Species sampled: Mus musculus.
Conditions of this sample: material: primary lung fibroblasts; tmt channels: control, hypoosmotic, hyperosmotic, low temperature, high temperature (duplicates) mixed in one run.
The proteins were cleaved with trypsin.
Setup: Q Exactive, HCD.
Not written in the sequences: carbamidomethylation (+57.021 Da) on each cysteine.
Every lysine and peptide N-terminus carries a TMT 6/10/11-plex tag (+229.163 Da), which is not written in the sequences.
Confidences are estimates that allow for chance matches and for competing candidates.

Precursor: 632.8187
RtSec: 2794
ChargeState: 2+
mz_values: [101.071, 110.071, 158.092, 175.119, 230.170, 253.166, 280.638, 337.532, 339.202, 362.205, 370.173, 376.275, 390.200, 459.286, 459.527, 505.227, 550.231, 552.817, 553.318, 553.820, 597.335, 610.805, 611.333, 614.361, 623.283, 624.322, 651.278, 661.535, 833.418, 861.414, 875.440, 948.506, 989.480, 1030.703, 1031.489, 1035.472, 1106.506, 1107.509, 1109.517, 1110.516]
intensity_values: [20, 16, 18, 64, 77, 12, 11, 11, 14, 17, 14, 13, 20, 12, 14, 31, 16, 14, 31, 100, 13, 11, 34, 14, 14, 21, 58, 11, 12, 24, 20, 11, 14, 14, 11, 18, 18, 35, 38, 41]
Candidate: CCTPLQTR [99%]
Modifications: only the fixed ones
Error: -3.0 ppm
Bonds covered: 6 of 7
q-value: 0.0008
Taxon: Mus musculus
Stretches of unproven order: P4-L5
Peak assignments: 101.071 [imm(Q)]; 158.092 [y1-NH3]; 175.119 [y1]; 230.170 [whole tag]; 339.202 [int(PLQ)]; 362.205 [a1]; 390.200 [b1]; 550.231 [b2]; 597.335 [y5-NH3]; 614.361 [y5]; 623.283 [a3]; 651.278 [b3]; 833.418 [a5]; 861.414 [b5]; 875.440 [y7]; 989.480 [b6]